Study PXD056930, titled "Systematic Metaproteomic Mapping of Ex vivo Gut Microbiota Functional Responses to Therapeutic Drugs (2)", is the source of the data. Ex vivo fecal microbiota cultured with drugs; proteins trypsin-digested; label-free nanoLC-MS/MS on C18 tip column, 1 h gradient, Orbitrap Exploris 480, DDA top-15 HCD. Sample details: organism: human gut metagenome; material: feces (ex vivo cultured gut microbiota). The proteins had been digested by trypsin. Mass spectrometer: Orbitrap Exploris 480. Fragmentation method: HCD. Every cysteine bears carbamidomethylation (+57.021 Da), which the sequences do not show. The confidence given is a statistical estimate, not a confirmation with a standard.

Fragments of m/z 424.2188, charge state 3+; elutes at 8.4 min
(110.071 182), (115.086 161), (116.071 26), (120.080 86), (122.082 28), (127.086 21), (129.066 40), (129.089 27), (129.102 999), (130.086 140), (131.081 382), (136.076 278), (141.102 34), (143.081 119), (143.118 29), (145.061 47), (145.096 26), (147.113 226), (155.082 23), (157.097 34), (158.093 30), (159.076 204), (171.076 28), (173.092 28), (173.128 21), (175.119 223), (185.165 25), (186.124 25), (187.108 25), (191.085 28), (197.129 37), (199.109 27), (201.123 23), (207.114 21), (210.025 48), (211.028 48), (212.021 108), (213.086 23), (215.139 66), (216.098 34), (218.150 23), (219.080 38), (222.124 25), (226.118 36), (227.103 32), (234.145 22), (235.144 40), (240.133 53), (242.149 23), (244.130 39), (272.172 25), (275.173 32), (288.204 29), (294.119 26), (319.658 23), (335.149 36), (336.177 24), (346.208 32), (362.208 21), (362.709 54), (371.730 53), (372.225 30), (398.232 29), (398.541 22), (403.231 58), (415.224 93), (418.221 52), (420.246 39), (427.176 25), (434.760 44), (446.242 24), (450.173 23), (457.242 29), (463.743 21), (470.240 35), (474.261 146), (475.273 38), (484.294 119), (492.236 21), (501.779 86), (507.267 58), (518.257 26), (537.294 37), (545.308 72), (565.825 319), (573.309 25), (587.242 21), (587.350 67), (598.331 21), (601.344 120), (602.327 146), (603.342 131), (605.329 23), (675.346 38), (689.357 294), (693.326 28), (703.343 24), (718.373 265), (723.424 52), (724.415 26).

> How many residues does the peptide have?
Residue count: 12.

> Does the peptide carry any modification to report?
Nope.

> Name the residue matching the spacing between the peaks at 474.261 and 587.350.
The gap comes to 113.089. The residue that fits is leucine or isoleucine (L/I), residue mass 113.084.

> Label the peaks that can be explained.
147.113 y1 +K | 218.150 y2 +A | 275.173 y3 +G | 346.208 y4 +A | 474.261 y5 +Q | 587.350 y6 +I | 724.415 y7 +H | 362.709 y7^2 | 398.232 y8^2 +A | 463.743 y9^2 +M | 507.267 y10^2 +S | 173.092 b3^2 +EKS | 129.102 y1-H2O | 130.086 y1-NH3 | 201.123 y2-NH3 | 457.242 y5-NH3 | 240.133 b2-H2O | 518.257 b10-H2O^2 | 418.221 prec-H2O^3 | 110.071 immonium H

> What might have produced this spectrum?
EKSMAHIQAGAK [fairly high, 90%]

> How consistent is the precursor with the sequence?
The theoretical value, m/z 424.2239, yields a relative error of -12.1 ppm.

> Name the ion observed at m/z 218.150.
The ion y2 accounts for m/z 218.150: the last 2 residues (AK), charge 1+.

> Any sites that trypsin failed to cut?
After K2; 1 in total.